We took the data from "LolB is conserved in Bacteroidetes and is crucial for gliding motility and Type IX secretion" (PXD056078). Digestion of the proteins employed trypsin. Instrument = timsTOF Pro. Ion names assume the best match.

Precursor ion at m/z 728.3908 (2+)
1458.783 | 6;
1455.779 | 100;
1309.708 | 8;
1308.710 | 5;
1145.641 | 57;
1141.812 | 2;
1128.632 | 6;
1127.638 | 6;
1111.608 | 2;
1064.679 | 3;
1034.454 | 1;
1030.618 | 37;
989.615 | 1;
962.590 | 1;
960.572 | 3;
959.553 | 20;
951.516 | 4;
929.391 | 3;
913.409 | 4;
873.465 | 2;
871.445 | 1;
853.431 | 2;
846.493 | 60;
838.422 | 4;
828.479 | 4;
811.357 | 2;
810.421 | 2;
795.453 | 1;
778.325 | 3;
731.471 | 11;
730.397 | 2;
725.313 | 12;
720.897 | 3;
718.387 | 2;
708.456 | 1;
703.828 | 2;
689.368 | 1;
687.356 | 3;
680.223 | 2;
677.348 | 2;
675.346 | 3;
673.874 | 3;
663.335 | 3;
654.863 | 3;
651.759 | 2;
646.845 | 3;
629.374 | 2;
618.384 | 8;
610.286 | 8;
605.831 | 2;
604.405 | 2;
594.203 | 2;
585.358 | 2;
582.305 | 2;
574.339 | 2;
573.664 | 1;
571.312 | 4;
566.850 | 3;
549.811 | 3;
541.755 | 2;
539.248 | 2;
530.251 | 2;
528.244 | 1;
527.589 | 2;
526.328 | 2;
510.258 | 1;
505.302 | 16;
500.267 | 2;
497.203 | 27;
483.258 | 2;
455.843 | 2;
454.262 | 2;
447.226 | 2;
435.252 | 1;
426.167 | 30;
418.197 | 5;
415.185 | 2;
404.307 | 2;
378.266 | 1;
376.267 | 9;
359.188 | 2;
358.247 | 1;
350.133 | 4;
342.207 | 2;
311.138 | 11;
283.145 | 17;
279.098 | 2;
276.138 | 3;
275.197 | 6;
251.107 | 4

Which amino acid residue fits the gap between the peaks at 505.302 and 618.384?
The observed gap, 113.082, agrees with the residue mass of leucine or isoleucine (L/I), 113.084.

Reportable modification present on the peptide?
Negative.

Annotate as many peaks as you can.
  505.302 y4
  618.384 y5
  731.471 y6
  846.493 y7
  1030.618 y9
  1145.641 y10
  1308.710 y11
  654.863 y11(2+)
  311.138 b2
  426.167 b3
  497.203 b4
  610.286 b5
  725.313 b6
  358.247 y3-18
  828.479 y7-18
  1127.638 y10-18
  1128.632 y10-17
  283.145 a2
  1455.779 precursor
  279.098 int YD
  350.133 int YDA
  415.185 int DAID
  1309.708 y11 13C

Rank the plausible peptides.
FYDAIDIIETKK, 0.99

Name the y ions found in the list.
y4, y5, y6, y7, y9, y10 and y11.

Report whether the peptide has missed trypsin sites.
Count: 1. Location: after K11.

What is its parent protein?
Small ribosomal subunit protein uS7 (rpsG, A5FMY4), residues 42 to 53.